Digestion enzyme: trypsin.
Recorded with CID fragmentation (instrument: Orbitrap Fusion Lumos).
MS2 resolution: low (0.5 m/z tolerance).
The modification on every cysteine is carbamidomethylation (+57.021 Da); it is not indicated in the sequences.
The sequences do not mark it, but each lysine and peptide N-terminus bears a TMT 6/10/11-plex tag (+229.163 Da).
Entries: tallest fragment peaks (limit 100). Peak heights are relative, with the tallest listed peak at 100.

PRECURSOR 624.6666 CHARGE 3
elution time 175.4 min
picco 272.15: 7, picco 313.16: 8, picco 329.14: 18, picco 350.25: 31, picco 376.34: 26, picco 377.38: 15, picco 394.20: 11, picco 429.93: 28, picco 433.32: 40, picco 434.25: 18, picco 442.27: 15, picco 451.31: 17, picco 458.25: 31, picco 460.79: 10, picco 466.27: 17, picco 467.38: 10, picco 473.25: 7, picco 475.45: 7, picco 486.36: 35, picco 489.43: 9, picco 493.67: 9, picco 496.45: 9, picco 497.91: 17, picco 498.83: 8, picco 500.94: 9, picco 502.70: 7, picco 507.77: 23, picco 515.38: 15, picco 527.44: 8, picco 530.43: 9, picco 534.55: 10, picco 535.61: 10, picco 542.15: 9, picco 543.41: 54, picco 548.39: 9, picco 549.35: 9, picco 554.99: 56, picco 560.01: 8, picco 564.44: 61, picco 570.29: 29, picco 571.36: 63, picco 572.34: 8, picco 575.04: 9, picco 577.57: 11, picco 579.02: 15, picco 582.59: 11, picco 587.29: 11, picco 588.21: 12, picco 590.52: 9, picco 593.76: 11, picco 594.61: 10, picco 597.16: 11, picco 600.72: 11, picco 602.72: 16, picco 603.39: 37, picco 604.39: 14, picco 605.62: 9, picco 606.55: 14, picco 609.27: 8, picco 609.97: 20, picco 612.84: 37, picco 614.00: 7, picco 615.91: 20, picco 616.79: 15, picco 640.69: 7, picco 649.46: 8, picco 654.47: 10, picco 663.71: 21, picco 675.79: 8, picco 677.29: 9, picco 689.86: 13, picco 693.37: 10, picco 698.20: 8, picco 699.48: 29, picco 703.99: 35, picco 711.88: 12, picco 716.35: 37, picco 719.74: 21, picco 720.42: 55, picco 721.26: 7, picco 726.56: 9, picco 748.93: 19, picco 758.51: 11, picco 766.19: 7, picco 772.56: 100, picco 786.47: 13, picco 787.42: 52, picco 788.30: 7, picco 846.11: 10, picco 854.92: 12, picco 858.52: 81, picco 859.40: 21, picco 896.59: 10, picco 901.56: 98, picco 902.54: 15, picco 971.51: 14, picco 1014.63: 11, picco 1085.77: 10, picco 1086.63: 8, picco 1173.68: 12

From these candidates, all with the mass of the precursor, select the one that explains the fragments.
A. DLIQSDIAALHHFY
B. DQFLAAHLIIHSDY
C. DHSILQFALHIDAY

A, that is, DLIQSDIAALHHFY.

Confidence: 99%
Assigned peaks: 772.56 b12++; 901.56 b6+; 858.52 y7+; 571.36 b3+; 564.44 b13+++; 543.41 a3+ or b8++; 787.42 y6+; 603.39 y4+; 716.35 y5+; 486.36 y8++; 703.99 b11++; 458.25 b2+; 699.48 b4+; 429.93 y7++; 507.77 b7++; 859.40 y7+ isotope; 329.14 y2+; 466.27 y3+; 579.02 b9++; 902.54 b6+ isotope; 971.51 y8+; 604.39 y4+ isotope; 786.47 b5+; 1173.68 y10+; 587.29 y10++; 758.51 a5+; 1014.63 b7+; 846.11 b13++; 572.34 b3+ isotope; 788.30 y6+ isotope